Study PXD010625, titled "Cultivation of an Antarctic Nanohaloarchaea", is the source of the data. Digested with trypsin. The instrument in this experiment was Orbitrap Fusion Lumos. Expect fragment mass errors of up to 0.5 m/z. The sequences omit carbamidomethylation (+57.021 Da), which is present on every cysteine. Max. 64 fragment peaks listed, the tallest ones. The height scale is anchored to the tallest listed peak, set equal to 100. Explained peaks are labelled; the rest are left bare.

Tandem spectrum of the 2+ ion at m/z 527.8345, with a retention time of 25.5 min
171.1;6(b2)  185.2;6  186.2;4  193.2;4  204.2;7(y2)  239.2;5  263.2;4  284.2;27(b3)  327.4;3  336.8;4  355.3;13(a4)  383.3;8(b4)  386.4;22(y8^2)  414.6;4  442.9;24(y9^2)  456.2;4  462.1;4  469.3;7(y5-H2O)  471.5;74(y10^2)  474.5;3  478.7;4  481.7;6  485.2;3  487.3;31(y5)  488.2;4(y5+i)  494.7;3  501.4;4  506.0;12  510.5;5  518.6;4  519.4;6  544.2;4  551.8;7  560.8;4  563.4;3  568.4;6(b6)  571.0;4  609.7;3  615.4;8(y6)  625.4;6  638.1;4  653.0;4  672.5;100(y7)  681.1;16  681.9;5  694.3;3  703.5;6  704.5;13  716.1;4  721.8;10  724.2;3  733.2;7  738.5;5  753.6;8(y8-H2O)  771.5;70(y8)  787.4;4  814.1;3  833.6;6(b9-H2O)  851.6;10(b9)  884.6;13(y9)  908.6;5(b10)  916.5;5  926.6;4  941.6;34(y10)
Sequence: IGLVGKPSVGK 99%
Modified residues: none
Formula: C48H87N13O13
Precursor mass error: -0.2 ppm
Matched intensity: 69%
Bond coverage: 8 of 10
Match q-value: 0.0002
Stretches of unproven order: P7-V9